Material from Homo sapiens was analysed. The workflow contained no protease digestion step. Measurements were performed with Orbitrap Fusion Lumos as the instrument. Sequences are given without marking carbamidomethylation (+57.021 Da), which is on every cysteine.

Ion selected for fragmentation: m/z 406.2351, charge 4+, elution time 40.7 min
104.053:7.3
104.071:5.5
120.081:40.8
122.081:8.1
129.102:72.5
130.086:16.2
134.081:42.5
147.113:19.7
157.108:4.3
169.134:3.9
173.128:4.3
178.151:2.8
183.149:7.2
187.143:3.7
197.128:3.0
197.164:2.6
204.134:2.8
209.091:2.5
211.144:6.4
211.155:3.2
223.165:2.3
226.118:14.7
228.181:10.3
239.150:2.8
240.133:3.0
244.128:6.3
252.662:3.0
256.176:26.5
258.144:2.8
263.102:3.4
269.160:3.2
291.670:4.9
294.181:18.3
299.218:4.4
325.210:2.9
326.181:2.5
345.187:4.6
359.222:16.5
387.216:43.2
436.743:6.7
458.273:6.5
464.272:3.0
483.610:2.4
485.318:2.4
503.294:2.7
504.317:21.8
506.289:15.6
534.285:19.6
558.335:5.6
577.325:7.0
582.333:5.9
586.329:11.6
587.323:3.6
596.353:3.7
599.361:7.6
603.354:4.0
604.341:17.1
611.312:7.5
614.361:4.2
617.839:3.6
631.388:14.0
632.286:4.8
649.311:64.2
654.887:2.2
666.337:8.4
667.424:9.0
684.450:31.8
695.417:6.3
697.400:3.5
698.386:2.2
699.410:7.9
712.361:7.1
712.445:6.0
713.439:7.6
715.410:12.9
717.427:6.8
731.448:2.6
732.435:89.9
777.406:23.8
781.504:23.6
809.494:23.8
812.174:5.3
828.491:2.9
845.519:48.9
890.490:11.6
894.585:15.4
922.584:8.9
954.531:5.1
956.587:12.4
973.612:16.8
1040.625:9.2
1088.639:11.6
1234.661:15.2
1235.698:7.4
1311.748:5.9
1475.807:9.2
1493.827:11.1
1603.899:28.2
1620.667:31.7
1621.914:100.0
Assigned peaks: 147.113 -> y1 +K, 631.388 -> y5, 732.435 -> y6 +T, 845.519 -> y7 +I, 973.612 -> y8 +K, 325.210 -> y8^3, 1088.639 -> y9 +D, 1235.698 -> y10 +F, 256.176 -> b2 +RV, 387.216 -> b3 +M, 534.285 -> b4 +F, 649.311 -> b5 +D, 777.406 -> b6 +K, 890.490 -> b7 +I, 1234.661 -> b10 +TSR, 617.839 -> b10^2, 1475.807 -> b12 +IQ, 129.102 -> y1-18, 130.086 -> y1-17, 258.144 -> y2-17, 614.361 -> y5-17, 715.410 -> y6-17, 828.491 -> y7-17, 956.587 -> y8-17, 239.150 -> b2-17, 120.081 -> b2-17^2, 632.286 -> b5-17, 436.743 -> b7-18^2, 228.181 -> a2, 359.222 -> a3, 506.289 -> a4, 1621.914 -> precursor, 244.128 -> internal DK, 263.102 -> internal FD, 345.187 -> internal TSR, 458.273 -> internal ITSR, 104.053 -> immonium M
Rank 1: RVMFDKITSRIQK (confidence 99%)
Modifications: none
Molecular formula: C71H124N22O19S
Monoisotopic mass: 1620.9134 Da
Mass error: -1.3 ppm
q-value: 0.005
Protein's organism: Homo sapiens
Precursor neutral mass: 1620.911 Da
Further peaks fit a co-eluting peptide: RVKTNLPIFK, charge 3, m/z 405.92; its peaks: 294.181 -> y2, 485.318 -> b4, 504.317 -> y4, 599.361 -> b5, 712.445 -> b6, 731.448 -> y6, 809.494 -> b7, 922.584 -> b8